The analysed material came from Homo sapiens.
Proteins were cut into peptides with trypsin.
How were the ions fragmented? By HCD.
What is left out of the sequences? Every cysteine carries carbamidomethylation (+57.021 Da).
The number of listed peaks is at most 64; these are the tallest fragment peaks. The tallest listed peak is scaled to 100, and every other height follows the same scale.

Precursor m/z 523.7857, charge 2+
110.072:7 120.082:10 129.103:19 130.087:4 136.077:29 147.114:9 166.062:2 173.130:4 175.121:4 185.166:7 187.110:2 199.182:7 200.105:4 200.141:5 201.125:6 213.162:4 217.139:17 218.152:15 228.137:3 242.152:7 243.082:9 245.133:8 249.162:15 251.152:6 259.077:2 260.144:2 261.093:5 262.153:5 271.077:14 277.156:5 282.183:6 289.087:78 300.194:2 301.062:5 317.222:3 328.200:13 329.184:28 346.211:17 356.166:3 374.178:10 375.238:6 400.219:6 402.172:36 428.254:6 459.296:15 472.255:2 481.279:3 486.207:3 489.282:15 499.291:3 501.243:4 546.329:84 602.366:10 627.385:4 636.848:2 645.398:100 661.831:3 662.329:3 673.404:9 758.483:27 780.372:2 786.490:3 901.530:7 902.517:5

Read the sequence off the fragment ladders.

For the precursor at m/z 523.7857 in charge state 2+, the neutral mass is 1045.557 Da.

From the C-terminus, the y series, with water plus one proton (19.018) as its origin:
y1 147.114: +128.096 = K
y2 218.152: +71.038 = A
y3 346.211: +128.059 = Q
y4 459.296: +113.085 = L/I
y5 546.329: +87.033 = S
y6 645.398: +99.069 = V
y7 758.483: +113.085 = L/I
From the last y ion to the intact peptide (MH+): 288.08 = a mass that would fit C(+57.02) + Q

The b ions, taken from the N-terminus, build up from a proton (1.007):
b2 289.087: +288.080 = a mass that would fit C(+57.02) + Q
b3 402.172: +113.085 = L/I
b4 501.243: +99.071 = V

Combined: <gap 288.080>LVSLQAK. These steps give only the mass of each gap. Read L as L or I.

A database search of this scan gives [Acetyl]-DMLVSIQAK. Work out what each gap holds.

The gap of 288.080 is [Acetyl]-DM, calculated 288.078.
Calculated mass 1045.548 Da; observed 1045.557 Da.

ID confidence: confident
Fragment matches: 645.40 is y(6) | 546.33 is y(5) | 289.09 is b(2) | 402.17 is b(3) | 329.18 is y(3)-NH3 | 758.48 is y(7) | 129.10 is y(1)-H2O | 346.21 is y(3) | 217.14 is ML-CO internal | 218.15 is y(2) | 459.30 is y(4) | 271.08 is b(2)-H2O | 328.20 is y(3)-H2O | 374.18 is a(3) | 147.11 is y(1) | 245.13 is ML internal | 242.15 is IQ internal | 185.17 is LV-CO internal | 400.22 is SIQA internal | 201.13 is y(2)-NH3 | 282.18 is LVS-H2O internal | 428.25 is VSIQ internal | 200.14 is y(2)-H2O | 261.09 is a(2) | 501.24 is b(4) | 200.11 is QA internal | 130.09 is y(1)-NH3 | 213.16 is LV internal | 627.39 is y(6)-H2O | 300.19 is LVS internal | 187.11 is VS internal